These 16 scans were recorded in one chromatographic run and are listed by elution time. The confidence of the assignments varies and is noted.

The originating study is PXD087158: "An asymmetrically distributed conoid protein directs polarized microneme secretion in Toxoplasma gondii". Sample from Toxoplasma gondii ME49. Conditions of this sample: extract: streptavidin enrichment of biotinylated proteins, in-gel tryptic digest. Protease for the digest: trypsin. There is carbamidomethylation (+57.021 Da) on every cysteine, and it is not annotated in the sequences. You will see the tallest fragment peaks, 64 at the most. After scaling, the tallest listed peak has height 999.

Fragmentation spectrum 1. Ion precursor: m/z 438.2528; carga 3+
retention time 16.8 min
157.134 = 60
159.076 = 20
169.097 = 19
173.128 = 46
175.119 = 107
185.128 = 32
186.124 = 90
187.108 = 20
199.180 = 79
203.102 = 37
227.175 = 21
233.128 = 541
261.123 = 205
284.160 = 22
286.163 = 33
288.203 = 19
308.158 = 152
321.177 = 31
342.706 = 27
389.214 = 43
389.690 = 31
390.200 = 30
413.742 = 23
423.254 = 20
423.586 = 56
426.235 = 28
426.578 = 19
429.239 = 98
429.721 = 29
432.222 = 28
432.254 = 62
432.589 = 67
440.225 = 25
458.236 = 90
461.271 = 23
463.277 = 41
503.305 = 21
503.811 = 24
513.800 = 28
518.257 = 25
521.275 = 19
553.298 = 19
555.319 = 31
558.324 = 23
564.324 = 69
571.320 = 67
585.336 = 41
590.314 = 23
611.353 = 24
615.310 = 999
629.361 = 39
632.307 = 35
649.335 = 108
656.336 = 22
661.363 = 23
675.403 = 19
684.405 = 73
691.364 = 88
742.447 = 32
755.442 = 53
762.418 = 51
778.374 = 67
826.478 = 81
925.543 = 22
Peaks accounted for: {"y1 +R": 175.119, "y3++ +VP": 186.124, "y5++ +AE": 286.163, "y6 +I": 684.405, "y6++": 342.706, "y9 +AIG": 925.543, "y9++": 463.277}
Putative peptide: MLAAAIGIAEVPR via the M+1 peak
Match probability: 0.45
Alternatives: none of these (0.55)
Measured neutral mass: 1311.737 Da (M+1 peak)

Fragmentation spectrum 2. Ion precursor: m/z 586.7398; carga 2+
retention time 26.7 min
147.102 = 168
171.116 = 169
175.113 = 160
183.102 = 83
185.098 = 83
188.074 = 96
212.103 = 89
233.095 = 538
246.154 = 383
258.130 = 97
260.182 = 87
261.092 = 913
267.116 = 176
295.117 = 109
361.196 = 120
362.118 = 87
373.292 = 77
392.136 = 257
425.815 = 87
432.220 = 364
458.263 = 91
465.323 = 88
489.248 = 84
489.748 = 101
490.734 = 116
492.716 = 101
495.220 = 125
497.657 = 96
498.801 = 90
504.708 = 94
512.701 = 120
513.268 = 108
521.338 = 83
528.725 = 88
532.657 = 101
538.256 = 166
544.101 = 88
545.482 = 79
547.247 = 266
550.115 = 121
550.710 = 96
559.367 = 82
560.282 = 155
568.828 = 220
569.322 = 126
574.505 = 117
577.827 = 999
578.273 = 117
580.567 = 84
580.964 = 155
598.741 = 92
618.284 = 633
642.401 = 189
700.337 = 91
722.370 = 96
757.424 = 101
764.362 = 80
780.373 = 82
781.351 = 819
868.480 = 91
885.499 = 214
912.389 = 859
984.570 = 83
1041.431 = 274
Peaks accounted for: {"y2 +AR": 246.154, "y4 +AN[Deamidated]": 432.220, "y5 +D": 547.247, "y6 +A": 618.284, "y7 +Y": 781.351, "y8 +M": 912.389, "y9 +E": 1041.431, "b2 +ME": 261.092, "y9-NH3++": 512.701, "a2": 233.095}
Putative peptide: MEMYADAN[Deamidated]AR
Match probability: 0.99
Explained intensity: 42%
Backbone bonds with an ion: 7 of 9
Taxon: Toxoplasma gondii
Measured neutral mass: 1171.465 Da

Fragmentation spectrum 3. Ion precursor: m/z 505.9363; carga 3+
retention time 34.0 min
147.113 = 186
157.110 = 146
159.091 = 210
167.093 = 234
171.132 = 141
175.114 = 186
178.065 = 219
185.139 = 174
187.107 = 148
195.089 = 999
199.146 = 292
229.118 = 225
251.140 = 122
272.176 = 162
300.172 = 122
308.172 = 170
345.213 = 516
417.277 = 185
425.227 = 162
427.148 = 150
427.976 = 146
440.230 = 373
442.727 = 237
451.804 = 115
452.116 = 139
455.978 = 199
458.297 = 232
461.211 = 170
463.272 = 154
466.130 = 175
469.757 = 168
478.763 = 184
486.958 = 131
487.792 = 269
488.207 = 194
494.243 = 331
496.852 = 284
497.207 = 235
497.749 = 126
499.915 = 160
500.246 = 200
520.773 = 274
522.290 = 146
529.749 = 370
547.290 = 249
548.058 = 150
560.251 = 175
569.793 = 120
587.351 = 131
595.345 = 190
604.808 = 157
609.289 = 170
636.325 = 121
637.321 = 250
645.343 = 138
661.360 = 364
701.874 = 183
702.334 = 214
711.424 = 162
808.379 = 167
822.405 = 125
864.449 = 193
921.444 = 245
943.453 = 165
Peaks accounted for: {"y1 +K": 147.113, "y3 +PT": 345.213, "y4 +I": 458.297, "y12++": 661.360, "b2 +GH": 195.089, "b3 +L": 308.172, "b9": 921.444, "b10++ +H": 529.749, "a2": 167.093}
Putative peptide: GHLDVN[Deamidated]GNLHIPTK
Match probability: 0.40
Alternatives: GHLDVNGN[Deamidated]LHIPTK (0.10); none of these (0.50)
Measured neutral mass: 1514.787 Da

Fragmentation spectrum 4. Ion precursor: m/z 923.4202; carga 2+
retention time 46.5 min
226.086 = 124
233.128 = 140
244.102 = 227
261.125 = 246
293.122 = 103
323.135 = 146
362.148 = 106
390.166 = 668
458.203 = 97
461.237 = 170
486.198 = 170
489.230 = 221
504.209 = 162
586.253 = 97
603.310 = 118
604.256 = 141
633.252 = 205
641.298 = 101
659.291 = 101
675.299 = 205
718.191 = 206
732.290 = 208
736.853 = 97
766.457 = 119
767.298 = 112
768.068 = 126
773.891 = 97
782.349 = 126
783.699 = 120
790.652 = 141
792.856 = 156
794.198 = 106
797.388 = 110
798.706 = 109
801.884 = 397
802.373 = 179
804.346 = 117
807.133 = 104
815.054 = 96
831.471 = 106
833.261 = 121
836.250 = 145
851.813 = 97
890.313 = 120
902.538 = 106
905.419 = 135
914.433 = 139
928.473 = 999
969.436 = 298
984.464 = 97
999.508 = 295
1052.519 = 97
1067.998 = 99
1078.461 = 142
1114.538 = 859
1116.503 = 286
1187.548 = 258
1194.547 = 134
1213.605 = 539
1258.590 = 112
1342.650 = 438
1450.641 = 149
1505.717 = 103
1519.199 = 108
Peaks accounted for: {"y7": 797.388, "y9 +GN[Deamidated]": 969.436, "y10 +F": 1116.503, "y11 +A": 1187.548, "y12 +A": 1258.590, "b7": 659.291, "b7-H2O": 641.298}
Putative peptide: ATSEAQAAFGN[Deamidated]GAM[Oxidation]FVEK
Match probability: 0.55
Alternatives: none of these (0.45)
Measured neutral mass: 1844.826 Da

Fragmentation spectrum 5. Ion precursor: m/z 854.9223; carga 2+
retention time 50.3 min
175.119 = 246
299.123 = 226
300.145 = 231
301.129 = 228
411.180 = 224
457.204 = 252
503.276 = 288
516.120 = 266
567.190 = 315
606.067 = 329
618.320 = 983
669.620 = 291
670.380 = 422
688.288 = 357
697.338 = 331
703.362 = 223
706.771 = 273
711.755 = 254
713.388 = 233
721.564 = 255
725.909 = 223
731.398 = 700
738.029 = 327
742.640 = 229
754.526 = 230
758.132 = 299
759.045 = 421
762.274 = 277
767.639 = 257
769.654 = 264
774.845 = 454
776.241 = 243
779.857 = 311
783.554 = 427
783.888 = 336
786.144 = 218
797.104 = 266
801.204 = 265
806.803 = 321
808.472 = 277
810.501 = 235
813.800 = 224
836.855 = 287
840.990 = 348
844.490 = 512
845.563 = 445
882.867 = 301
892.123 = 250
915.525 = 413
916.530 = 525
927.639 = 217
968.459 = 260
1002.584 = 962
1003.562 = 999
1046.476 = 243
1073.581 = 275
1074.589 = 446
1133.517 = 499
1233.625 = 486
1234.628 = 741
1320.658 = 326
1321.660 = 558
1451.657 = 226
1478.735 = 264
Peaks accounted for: {"y1 +R": 175.119, "y5": 618.320, "y6 +I": 731.398, "y7 +L": 844.490, "y8 +A": 915.525, "y11 +CAS": 1233.625, "y12 +S": 1320.658, "y6-H2O": 713.388, "b6-H2O": 457.204, "y8 M+1": 916.530, "y11 M+1": 1234.628, "y12 M+1": 1321.660}
Putative peptide: AATGSSCASALIDQVTR via the M+1 peak
Match probability: 0.99
Explained intensity: 26%
Backbone bonds with an ion: 7 of 16
Taxon: Toxoplasma gondii
Measured neutral mass: 1707.830 Da (M+1 peak)

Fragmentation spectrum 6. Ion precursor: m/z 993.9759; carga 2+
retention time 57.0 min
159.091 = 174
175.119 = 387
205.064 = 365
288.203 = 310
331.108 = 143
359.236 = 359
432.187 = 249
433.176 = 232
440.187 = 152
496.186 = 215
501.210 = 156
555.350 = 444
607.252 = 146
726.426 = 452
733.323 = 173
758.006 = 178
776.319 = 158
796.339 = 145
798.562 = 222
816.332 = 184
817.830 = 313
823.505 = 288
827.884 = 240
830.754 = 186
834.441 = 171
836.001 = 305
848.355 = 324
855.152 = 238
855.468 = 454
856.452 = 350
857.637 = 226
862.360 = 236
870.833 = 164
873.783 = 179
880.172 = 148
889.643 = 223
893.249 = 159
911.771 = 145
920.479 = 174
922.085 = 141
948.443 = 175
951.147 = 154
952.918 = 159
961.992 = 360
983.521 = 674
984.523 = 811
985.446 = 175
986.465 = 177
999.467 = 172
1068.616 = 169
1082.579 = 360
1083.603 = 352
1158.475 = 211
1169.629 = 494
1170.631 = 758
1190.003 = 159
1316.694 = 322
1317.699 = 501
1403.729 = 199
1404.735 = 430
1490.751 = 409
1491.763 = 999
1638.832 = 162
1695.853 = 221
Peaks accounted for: {"y1 +R": 175.119, "y2 +L": 288.203, "y3 +A": 359.236, "y7": 726.426, "y8 +E": 855.468, "y9 +Q": 983.521, "y11 +SV": 1169.629, "y12 +F": 1316.694, "y13 +S": 1403.729, "y14 +S": 1490.751, "b2 +M[Oxidation]G": 205.064, "b5 +SGF": 496.186, "b4-H2O": 331.108, "b5-CH4SO": 432.187, "y9 M+1": 984.523, "y11 M+1": 1170.631, "y12 M+1": 1317.699, "y13 M+1": 1404.735, "y14 M+1": 1491.763}
Putative peptide: M[Oxidation]GSGFSSFSVQEGNPVALR via the M+1 peak
Match probability: 0.99
Explained intensity: 47%
Backbone bonds with an ion: 11 of 18
Taxon: Toxoplasma gondii
Measured neutral mass: 1985.937 Da (M+1 peak)

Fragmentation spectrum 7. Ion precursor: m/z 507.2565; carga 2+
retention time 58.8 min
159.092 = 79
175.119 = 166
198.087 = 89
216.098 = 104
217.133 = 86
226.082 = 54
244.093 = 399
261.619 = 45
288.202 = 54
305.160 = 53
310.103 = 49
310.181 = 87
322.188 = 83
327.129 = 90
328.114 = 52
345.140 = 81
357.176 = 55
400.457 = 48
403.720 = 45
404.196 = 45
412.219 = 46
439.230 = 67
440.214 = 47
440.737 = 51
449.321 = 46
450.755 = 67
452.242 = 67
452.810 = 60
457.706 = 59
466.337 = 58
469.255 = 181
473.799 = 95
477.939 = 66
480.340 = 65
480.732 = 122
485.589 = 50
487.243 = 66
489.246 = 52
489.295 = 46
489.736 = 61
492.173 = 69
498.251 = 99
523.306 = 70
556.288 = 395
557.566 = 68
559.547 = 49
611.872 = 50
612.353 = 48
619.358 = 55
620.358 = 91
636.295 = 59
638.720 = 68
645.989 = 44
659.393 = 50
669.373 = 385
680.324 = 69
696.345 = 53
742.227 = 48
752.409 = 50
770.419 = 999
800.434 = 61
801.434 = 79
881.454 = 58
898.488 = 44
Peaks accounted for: {"y1 +R": 175.119, "y2 +F": 322.188, "y3 +F": 469.255, "y4 +S": 556.288, "y5 +L": 669.373, "y6 +T": 770.419, "b2 +N[Deamidated]Q": 244.093, "b3 +T": 345.140, "y2-NH3": 305.160, "y6-H2O": 752.409, "y7-NH3": 881.454, "y7-H2O++": 440.737, "b2-H2O": 226.082, "b3-H2O": 327.129, "b3-NH3": 328.114, "b4-H2O": 440.214, "a2": 216.098, "p-H2O++": 498.251}
Putative peptide: N[Deamidated]QTLSFFR
Match probability: 0.95
Explained intensity: 54%
Backbone bonds with an ion: 6 of 7
Taxon: Toxoplasma gondii
Measured neutral mass: 1012.498 Da

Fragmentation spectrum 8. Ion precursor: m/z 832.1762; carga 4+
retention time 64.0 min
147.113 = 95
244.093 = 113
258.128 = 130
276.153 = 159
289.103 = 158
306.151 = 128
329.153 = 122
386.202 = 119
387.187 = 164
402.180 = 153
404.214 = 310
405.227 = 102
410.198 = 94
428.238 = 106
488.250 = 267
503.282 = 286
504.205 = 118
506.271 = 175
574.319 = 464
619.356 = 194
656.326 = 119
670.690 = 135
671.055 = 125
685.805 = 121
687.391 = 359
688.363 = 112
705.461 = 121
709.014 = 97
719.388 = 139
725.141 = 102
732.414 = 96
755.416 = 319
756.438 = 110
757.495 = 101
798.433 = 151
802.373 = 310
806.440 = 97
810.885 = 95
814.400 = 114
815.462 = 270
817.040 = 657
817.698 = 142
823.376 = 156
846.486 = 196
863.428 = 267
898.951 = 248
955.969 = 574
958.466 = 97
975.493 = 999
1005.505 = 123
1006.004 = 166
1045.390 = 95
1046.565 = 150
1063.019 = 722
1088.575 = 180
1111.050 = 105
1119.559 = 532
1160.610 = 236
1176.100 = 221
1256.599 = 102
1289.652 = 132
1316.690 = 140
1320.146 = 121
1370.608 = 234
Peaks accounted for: {"y1 +K": 147.113, "y2 +E": 276.153, "y3 +Q": 404.214, "y4 +V": 503.282, "y5 +A": 574.319, "y7 +QI": 815.462, "y8 +C": 975.493, "y8++": 488.250, "y9 +I": 1088.575, "y11 +DL": 1316.690, "b16++": 863.428, "b17++ +A": 898.951, "b18++ +N": 955.969, "b19++ +V": 1005.505, "b20++ +D": 1063.019, "b20+++": 709.014, "b21++ +L": 1119.559, "b22++ +I": 1176.100, "b24++ +CQ": 1320.146, "y3-H2O": 386.202, "y3-NH3": 387.187, "y7-NH3": 798.433, "y8-NH3": 958.466, "b21-NH3++": 1111.050, "int. ICQ": 402.180, "b19++ M+1": 1006.004}
Putative peptide: ADKIVEVPGGPNRN[Deamidated]NYANVDLICQIAVQEK
Match probability: 0.35
Alternatives: ADKIVEVPGGPNRNN[Deamidated]YANVDLICQIAVQEK (0.30); ADKIVEVPGGPN[Deamidated]RNNYANVDLICQIAVQEK (0.30)
Taxon: Toxoplasma gondii
Measured neutral mass: 3324.676 Da

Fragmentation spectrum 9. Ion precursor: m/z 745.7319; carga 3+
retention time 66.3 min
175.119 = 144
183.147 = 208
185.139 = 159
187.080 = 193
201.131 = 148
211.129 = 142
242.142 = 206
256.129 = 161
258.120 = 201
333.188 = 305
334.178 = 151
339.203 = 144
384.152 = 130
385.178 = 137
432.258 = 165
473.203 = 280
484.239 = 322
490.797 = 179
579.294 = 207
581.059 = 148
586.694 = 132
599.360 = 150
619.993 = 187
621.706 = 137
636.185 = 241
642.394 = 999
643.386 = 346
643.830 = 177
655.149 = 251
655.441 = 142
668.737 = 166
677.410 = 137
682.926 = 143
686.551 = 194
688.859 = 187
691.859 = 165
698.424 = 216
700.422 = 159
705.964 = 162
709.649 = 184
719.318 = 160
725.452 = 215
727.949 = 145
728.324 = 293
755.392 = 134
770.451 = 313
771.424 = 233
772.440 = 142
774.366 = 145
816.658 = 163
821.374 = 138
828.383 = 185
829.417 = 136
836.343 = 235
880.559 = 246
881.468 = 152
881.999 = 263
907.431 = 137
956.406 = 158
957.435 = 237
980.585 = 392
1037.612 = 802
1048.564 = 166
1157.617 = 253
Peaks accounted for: {"y1 +R": 175.119, "y3 +GT": 333.188, "y4 +V": 432.258, "y6 +PL": 642.394, "y7 +Q": 770.451, "y9 +PL": 980.585, "y9++": 490.797, "y10 +G": 1037.612, "b6": 473.203, "b9 +PSA": 728.324, "b5-H2O": 384.152, "int. APS": 256.129, "int. PLQ": 339.203, "int. PSAVE": 484.239}
Putative peptide: ADASGAPSAVELQGPLQPLVGTR via the M+1 peak
Match probability: 0.90
Explained intensity: 34%
Backbone bonds with an ion: 9 of 22
Taxon: Toxoplasma gondii
Measured neutral mass: 2234.174 Da (M+1 peak)

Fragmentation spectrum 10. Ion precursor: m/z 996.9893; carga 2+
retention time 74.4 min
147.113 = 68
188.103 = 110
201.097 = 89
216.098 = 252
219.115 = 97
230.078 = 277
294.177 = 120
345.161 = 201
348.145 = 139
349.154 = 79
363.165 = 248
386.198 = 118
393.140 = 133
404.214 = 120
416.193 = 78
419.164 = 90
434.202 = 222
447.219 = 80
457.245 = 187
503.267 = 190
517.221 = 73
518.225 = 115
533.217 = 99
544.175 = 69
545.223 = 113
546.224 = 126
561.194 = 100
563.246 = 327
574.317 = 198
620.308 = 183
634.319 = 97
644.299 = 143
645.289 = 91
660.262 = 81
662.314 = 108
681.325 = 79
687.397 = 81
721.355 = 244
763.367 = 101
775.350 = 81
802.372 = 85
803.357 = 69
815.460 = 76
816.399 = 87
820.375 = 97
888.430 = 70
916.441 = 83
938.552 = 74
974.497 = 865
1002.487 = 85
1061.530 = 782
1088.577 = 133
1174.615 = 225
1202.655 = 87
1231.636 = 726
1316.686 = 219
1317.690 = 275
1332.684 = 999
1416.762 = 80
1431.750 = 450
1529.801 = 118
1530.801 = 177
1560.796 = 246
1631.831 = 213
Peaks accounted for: {"y1 +K": 147.113, "y3 +QE": 404.214, "y5 +AV": 574.317, "y6 +I": 687.397, "y7 +Q": 815.460, "y9 +IC": 1088.577, "y11 +DL": 1316.686, "y13 +NV": 1529.801, "b2 +NN[Deamidated]": 230.078, "b3 +Y": 393.140, "y3-H2O": 386.198, "b5-NH3": 561.194, "b6-NH3": 660.262, "y11 M+1": 1317.690, "y13 M+1": 1530.801}
Putative peptide: NN[Deamidated]YANVDLICQIAVQEK
Match probability: 0.70
Alternatives: N[Deamidated]NYANVDLICQIAVQEK (0.20)
Taxon: Toxoplasma gondii
Measured neutral mass: 1991.964 Da

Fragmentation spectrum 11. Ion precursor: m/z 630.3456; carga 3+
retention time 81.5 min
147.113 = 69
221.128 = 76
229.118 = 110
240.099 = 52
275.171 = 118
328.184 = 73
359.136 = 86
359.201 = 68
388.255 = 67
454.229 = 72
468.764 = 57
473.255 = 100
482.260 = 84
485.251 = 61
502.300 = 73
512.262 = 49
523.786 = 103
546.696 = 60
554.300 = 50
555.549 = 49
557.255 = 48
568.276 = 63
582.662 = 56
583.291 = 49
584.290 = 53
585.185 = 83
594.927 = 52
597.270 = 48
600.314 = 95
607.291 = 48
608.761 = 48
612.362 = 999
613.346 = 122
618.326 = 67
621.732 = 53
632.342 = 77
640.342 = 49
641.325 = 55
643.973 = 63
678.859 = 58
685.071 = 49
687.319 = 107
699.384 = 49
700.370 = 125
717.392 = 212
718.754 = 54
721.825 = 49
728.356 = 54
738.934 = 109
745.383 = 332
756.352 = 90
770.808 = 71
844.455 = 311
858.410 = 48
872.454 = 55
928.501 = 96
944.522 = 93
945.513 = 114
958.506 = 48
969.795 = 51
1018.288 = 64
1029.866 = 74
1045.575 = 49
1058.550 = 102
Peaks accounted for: {"y1 +K": 147.113, "y3 +AG": 275.171, "y4 +L": 388.255, "y5 +N": 502.300, "y7 +NE": 745.383, "y8 +V": 844.455, "y10 +DV": 1058.550, "b5": 618.326, "b6 +V": 717.392, "b8 +LD": 945.513, "y7-NH3": 728.356, "b2-NH3": 240.099, "b4-NH3": 454.229, "b5-H2O": 600.314, "b6-H2O": 699.384, "b6-NH3": 700.370}
Putative peptide: QQLTFVLDVVNENLAGK via the M+1 peak
Match probability: 0.99
Explained intensity: 32%
Backbone bonds with an ion: 10 of 16
Taxon: Toxoplasma gondii
Measured neutral mass: 1888.015 Da (M+1 peak)

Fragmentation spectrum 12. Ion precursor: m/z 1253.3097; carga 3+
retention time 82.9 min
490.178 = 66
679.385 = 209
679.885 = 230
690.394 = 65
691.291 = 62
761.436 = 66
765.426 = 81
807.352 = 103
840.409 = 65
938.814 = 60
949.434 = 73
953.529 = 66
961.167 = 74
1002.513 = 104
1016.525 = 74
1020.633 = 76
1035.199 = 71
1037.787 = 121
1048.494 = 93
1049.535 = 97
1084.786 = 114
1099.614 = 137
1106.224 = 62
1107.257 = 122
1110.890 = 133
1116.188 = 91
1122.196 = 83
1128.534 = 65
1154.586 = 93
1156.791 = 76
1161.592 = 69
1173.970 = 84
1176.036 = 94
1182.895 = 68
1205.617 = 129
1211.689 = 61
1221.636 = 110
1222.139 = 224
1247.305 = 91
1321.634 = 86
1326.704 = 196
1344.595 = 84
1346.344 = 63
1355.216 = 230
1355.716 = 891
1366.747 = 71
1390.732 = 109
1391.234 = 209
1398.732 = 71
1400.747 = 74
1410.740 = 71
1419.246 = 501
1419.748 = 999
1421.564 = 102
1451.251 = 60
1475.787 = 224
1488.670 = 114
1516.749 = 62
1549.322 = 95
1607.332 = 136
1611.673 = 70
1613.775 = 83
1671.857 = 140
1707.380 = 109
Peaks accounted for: {"y12++": 679.385, "y14++ +AT": 765.426, "y19++": 1016.525, "y23++": 1221.636, "y25++ +PL": 1326.704, "y26++ +G": 1355.216, "y27++ +A": 1390.732, "y28++ +G": 1419.246, "y29++ +L": 1475.787, "y30++ +F": 1549.322, "b8": 807.352, "b11 +LGA": 1048.494, "y28-NH3++": 1410.740, "p-NH3+++": 1247.305, "y12++ M+1": 679.885, "y23++ M+1": 1222.139, "y26++ M+1": 1355.716, "y27++ M+1": 1391.234, "y28++ M+1": 1419.748}
Putative peptide: AVSSAEDFLGAGPLPAELESQASATPPVEGYIVATRR via the M+1 peak
Match probability: 0.90
Explained intensity: 55%
Backbone bonds with an ion: 10 of 36
Taxon: Toxoplasma gondii
Measured neutral mass: 3756.907 Da (M+1 peak)

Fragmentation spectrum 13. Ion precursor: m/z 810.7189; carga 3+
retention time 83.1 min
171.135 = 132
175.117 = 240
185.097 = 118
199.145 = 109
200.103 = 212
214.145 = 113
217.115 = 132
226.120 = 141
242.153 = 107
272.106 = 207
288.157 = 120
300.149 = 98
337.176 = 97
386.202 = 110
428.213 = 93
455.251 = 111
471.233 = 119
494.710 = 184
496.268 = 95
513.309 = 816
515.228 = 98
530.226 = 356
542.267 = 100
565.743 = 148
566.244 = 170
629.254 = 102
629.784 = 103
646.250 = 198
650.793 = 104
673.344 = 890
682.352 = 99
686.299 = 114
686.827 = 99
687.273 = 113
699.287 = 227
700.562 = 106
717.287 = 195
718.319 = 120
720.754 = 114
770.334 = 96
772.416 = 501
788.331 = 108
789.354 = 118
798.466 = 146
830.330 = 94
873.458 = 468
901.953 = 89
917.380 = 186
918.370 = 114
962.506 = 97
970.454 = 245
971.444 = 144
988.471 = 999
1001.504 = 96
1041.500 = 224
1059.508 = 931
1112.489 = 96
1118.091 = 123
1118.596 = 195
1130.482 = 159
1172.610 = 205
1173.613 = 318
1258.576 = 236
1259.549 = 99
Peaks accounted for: {"y1 +R": 175.117, "y4 +PQI": 513.309, "y5 +C": 673.344, "y5++": 337.176, "y6 +V": 772.416, "y7 +T": 873.458, "y8 +D": 988.471, "y9 +A": 1059.508, "y10 +L": 1172.610, "b6": 646.250, "b7 +A": 717.287, "b8 +A": 788.331, "b9 +E": 917.380, "b12 +AAA": 1130.482, "y8-NH3": 971.444, "y9-H2O": 1041.500, "b7-H2O": 699.287, "b12-H2O": 1112.489, "int. AQ": 200.103, "int. PQ": 226.120, "int. QLAD": 428.213}
Putative peptide: N[Deamidated]SSPQMAAEAAAQLADTVCPQIR
Match probability: 0.90
Alternatives: NSSPQ[Deamidated]MAAEAAAQLADTVCPQIR (0.05)
Explained intensity: 55%
Backbone bonds with an ion: 13 of 22
Taxon: Toxoplasma gondii
Measured neutral mass: 2429.135 Da

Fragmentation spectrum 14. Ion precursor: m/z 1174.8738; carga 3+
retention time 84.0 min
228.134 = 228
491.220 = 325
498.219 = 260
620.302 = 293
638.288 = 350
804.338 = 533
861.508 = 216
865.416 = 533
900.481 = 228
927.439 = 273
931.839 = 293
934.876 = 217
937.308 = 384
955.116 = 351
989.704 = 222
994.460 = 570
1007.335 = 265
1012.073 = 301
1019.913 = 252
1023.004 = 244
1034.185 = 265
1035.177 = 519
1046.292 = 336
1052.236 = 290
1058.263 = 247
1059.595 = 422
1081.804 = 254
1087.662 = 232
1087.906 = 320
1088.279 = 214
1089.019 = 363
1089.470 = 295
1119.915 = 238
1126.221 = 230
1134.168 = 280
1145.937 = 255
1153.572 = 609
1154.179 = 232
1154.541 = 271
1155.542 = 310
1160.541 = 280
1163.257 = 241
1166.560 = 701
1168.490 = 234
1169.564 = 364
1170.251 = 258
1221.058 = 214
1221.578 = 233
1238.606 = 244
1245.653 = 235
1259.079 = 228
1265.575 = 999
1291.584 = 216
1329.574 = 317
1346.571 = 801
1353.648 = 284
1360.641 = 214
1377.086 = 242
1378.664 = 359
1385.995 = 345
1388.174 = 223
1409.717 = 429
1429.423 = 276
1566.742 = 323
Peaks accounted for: {"y4": 491.220, "y5 +F": 638.288, "y8 +GGL": 865.416, "y9 +E": 994.460, "y12 +GDV": 1265.575, "y13 +L": 1378.664, "y15 +ST": 1566.742, "y21++": 1089.019, "b2 +VQ": 228.134, "b8": 804.338, "b11 +PTS": 1089.470, "b14 +EGA": 1346.571, "y13-H2O": 1360.641, "int. PAAEE": 498.219}
Putative peptide: VQN[Deamidated]GDSTTPTSEGAPAAEELSTLGDVEGGLFSNDR
Match probability: 0.80
Alternatives: none of these (0.20)
Measured neutral mass: 3521.600 Da

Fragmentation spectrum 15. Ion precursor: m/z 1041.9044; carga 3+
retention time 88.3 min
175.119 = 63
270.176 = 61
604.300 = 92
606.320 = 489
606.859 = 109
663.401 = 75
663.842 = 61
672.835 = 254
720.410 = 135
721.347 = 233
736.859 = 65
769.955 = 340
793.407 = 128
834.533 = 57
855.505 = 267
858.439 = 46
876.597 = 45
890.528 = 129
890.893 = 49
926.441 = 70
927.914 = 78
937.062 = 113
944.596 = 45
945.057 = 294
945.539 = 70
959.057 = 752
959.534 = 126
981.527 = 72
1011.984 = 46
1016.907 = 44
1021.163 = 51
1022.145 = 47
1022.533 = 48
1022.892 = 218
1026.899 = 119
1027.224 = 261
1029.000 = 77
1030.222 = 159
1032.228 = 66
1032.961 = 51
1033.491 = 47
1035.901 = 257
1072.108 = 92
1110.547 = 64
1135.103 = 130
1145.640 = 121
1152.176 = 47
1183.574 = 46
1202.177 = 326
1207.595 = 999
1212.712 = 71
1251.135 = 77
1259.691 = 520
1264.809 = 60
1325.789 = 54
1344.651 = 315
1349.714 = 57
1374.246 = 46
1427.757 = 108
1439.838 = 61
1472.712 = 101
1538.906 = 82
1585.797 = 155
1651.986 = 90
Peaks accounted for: {"y1 +R": 175.119, "y6": 606.320, "y7 +N[Deamidated]": 721.347, "y10 +EFL": 1110.547, "y11 +P": 1207.595, "y11++": 604.300, "y12 +H": 1344.651, "y12++": 672.835, "y13 +Q": 1472.712, "y13++": 736.859, "y14 +L": 1585.797, "y14++": 793.407, "y20++": 1135.103, "y24++": 1349.714, "y26++ +GV": 1427.757, "b8": 855.505, "b11 +PFI": 1212.712, "b11++": 606.859, "b12 +L": 1325.789, "b12++": 663.401, "b13 +N": 1439.838, "b14 +V": 1538.906, "b14++": 769.955, "b15 +L": 1651.986, "b16++ +Q": 890.528, "b17++ +H": 959.057, "b19++ +PE": 1072.108, "b20++ +F": 1145.640, "b21++ +L": 1202.177, "b22++ +N[Deamidated]": 1259.691, "b25++ +GTA": 1374.246, "p-H2O+++": 1035.901}
Putative peptide: IRGVTTNIPFILNVLQHPEFLN[Deamidated]GTATTR
Match probability: 0.99
Explained intensity: 70%
Backbone bonds with an ion: 17 of 27
Taxon: Toxoplasma gondii
Measured neutral mass: 3122.691 Da

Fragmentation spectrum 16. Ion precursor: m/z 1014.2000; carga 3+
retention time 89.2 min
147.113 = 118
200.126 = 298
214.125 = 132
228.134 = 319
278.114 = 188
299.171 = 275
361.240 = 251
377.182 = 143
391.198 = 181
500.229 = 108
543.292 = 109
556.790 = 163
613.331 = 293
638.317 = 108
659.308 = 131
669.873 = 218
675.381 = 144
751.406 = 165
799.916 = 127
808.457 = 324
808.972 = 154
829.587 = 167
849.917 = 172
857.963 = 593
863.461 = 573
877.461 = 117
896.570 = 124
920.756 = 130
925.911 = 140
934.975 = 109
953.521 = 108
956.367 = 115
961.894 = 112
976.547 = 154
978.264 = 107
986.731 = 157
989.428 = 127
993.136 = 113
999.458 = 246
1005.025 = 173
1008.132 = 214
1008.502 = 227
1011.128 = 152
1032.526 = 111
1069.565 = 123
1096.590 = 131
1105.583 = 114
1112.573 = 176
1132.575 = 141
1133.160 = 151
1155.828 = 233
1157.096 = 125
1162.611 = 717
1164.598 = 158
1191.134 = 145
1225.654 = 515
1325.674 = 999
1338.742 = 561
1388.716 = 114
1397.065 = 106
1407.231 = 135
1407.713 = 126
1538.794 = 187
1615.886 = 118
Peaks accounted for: {"y1 +K": 147.113, "y3 +TL": 361.240, "y5 +WQ": 675.381, "y7 +ST": 863.461, "y8 +I": 976.547, "y9 +E": 1105.583, "y10 +G": 1162.611, "y11 +Y": 1325.674, "y13 +NV": 1538.794, "b2 +NI": 228.134, "b3 +A": 299.171, "b7": 613.331, "b11": 1112.573, "b11++": 556.790, "b12 +L": 1225.654, "b13 +I": 1338.742, "b13++": 669.873, "b14++ +Y": 751.406, "b16++ +NV": 857.963, "b19++ +YGE": 1032.526, "b21++ +IS": 1132.575, "y12-NH3": 1407.713, "y18-H2O++": 1069.565, "b15-NH3++": 799.916, "int. YN": 278.114, "int. YNV": 377.182, "int. IYN": 391.198}
Putative peptide: NIASAGVDRDILIYNVYGEISTWQTLK via the M+1 peak
Match probability: 0.99
Explained intensity: 58%
Backbone bonds with an ion: 16 of 26
Taxon: Toxoplasma gondii
Measured neutral mass: 3039.578 Da (M+1 peak)